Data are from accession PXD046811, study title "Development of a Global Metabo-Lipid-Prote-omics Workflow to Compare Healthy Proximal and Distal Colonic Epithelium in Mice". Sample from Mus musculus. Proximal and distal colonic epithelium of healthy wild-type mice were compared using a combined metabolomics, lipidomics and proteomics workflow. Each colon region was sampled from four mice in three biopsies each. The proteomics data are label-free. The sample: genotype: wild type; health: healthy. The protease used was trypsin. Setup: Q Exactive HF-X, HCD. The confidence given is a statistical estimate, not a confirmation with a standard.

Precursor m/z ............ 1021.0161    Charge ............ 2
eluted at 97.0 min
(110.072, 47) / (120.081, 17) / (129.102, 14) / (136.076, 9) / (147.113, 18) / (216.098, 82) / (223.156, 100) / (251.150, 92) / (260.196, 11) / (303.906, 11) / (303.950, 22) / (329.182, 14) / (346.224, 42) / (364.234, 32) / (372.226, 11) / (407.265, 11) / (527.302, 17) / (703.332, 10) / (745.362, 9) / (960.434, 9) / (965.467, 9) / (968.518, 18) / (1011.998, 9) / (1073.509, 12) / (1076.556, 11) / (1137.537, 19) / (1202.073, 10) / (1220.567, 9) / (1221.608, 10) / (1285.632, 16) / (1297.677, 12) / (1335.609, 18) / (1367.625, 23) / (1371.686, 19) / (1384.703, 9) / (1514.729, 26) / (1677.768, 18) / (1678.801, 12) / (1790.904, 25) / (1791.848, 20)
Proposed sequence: HILYGC(cam)SEIFNATQFIK (secure)
Molecular formula: C94H141N23O26S; Monoisotopic mass: 2040.0139 Da; Mass error: +1.8 ppm; Matched intensity: 58%; Bonds covered: 11 of 16; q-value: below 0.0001
What each peak is: 223.156: a2; 251.150: b2; 110.072: imm H; 346.224: b3-18; 364.234: b3; 1514.729: y13; 968.518: y8; 147.113: y1; 527.302: b4; 120.081: imm F; 129.102: y1-18; 1073.509: b9; 1297.677: y11; 407.265: y3; 260.196: y2; 703.332: b12(2+); 1011.998: precursor-18(2+); 960.434: b8; 1220.567: b10; 136.076: imm Y